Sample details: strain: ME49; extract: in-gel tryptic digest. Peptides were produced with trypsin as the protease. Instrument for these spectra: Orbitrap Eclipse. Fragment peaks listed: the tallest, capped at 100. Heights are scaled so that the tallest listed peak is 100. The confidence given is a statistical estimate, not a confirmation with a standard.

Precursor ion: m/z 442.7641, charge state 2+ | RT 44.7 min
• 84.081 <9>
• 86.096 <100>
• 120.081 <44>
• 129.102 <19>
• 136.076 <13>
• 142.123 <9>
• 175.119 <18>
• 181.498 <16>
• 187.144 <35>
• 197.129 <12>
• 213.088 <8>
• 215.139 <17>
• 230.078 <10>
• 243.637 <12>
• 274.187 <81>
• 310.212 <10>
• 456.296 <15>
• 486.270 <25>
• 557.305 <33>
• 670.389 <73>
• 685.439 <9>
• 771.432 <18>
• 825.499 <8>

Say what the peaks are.
175.119 y1; 274.187 y2; 486.270 y4; 243.637 y4(2+); 557.305 y5; 670.389 y6; 771.432 y7; 215.139 b2; 197.129 b2-18; 310.212 b3-18; 187.144 a2; 213.088 internal PD; 86.096 Imm-L/I

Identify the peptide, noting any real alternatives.
LTLAPDVR [high]

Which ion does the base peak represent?
m/z 86.096 is identified as Imm-L/I, representing the immonium ion of leucine or isoleucine.

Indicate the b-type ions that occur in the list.
b2.